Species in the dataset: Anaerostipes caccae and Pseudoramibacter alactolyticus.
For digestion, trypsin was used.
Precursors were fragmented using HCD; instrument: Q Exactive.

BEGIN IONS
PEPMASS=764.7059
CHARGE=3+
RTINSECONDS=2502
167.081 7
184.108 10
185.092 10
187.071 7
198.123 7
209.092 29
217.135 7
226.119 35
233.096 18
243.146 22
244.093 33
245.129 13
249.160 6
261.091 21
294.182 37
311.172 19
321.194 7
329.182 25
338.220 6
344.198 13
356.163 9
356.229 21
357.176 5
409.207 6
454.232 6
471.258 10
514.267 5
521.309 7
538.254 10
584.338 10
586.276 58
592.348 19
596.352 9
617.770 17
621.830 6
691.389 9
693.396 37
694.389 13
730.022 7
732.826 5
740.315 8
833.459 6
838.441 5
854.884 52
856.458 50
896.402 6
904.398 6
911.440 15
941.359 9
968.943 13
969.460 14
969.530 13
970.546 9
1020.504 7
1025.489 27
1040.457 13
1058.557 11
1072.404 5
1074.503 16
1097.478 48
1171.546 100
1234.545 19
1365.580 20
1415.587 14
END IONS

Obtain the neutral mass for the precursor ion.
2291.096 Da; that is (m/z − 1.00728) times 3.

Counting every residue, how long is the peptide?
Its length is 21 residues.

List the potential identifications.
NKIDIPFVMHGGSGVSDEDFK - 0.99

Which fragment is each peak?
| m/z | ion |
|---|---|
| 854.884 | y16(2+) |
| 1097.478 | y11 |
| 294.182 | y2 |
| 226.119 | b2-NH3 |
| 1025.489 | y19(2+) |
| 243.146 | b2 |
| 356.229 | b3 |
| 1365.580 | y13 |
| 1234.545 | y12 |
| 617.770 | y12(2+) |
| 911.440 | y17(2+) |
| 968.943 | y18(2+) |
| 344.198 | int. PFV |
| 1040.457 | y10 |
| 1058.557 | b9 |
| 471.258 | b4 |
| 538.254 | y4 |
| 584.338 | b5 |
| 740.315 | y6 |
| 338.220 | b3-H2O |
| 896.402 | y8 |
| 409.207 | y3 |
| 454.232 | b4-NH3 |
| 732.826 | y14(2+) |

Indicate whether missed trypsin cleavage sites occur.
Count: 1. Location: after K2.

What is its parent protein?
Ketose-bisphosphate aldolase (ANACAC_02672, B0MGG1, Anaerostipes caccae), residues 208 to 228.